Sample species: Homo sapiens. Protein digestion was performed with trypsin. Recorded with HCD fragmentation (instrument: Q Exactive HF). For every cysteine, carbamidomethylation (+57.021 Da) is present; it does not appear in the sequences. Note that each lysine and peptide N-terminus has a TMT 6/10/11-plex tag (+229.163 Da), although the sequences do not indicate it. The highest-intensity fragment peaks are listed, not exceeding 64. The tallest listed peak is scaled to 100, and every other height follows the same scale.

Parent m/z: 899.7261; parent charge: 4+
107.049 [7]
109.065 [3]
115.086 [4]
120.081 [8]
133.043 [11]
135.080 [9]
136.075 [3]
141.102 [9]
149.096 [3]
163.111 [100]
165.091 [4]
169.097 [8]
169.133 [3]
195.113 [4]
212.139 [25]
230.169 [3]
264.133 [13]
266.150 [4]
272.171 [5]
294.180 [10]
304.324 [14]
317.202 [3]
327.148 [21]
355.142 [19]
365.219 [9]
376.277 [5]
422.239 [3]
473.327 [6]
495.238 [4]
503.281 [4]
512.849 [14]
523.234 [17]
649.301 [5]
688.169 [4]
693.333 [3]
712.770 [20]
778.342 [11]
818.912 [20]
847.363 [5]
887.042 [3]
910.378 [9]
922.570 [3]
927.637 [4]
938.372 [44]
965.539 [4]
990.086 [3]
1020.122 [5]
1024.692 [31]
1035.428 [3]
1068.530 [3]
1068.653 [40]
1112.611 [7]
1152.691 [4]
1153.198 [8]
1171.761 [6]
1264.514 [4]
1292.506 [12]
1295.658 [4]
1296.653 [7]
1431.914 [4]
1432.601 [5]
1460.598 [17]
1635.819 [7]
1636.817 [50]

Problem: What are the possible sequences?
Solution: CCVECPPCPAPPVAGPSVFLFPPKPK
Confidence: 0.99

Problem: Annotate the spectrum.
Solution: 120.08 -> imm. F; 133.04 -> imm. C(cam); 230.17 -> cleaved tag; 266.15 -> internal PAP; 294.18 -> internal PPV; 355.14 -> internal CPP; 365.22 -> internal APPV; 376.28 -> y1; 422.24 -> internal PPVAG; 473.33 -> y2; 512.85 -> y5^2+; 523.23 -> internal PPCPA; 649.30 -> b3; 712.77 -> y16^3+; 778.34 -> b4; 910.38 -> a5; 927.64 -> y4; 938.37 -> b5; 1020.12 -> y15^2+; 1024.69 -> y5; 1035.43 -> b6; 1068.65 -> y16^2+; 1152.69 -> y18^2+; 1153.20 -> y18^2+ isotope; 1171.76 -> y6; 1264.51 -> a8; 1292.51 -> b8; 1431.91 -> y8; 1432.60 -> a10; 1460.60 -> b10

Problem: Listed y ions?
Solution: y1, y2, y4, y5, y6, y8, y15, y16 and y18.